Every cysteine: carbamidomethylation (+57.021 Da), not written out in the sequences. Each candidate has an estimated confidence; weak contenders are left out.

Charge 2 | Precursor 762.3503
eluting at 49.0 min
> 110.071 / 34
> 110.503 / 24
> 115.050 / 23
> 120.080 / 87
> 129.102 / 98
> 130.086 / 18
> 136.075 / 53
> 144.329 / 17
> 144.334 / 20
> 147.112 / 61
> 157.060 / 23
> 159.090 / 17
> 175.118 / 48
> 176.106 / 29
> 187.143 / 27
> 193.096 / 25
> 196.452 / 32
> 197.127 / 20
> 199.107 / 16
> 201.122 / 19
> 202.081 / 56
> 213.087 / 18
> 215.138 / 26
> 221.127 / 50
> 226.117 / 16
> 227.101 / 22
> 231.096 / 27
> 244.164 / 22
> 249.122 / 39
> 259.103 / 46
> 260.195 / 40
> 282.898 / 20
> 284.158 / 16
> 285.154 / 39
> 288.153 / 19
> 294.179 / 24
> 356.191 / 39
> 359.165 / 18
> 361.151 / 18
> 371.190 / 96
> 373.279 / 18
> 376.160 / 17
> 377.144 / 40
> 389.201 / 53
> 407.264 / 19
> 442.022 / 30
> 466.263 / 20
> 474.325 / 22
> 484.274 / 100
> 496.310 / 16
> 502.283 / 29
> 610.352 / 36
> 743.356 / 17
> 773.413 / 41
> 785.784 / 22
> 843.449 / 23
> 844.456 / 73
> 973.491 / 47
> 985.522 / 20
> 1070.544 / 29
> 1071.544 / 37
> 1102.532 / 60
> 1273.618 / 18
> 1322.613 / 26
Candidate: SNGYEEAYSTFKK (90%)
Modifications: none | Molecular formula: C68H98N16O24 | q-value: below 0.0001 | Order not fixed by the main ion series: S1-N2, S9-K12
Interpreted peaks: y1 = 147.112, y5 = 610.352, y6 = 773.413, y7 = 844.456, y8 = 973.491, y9 = 1102.532, y11 = 1322.613, b2 = 202.081, b3 = 259.103, y1-H2O = 129.102, y1-NH3 = 130.086, F immonium = 120.080, Y immonium = 136.075

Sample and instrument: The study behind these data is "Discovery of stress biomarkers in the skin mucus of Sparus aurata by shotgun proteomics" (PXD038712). Organism(s): Sparus aurata. Recorded for this sample: material: skin mucus; treatment: hypoxia. Protein cleavage by trypsin. Measurements were performed with Q Exactive as the instrument.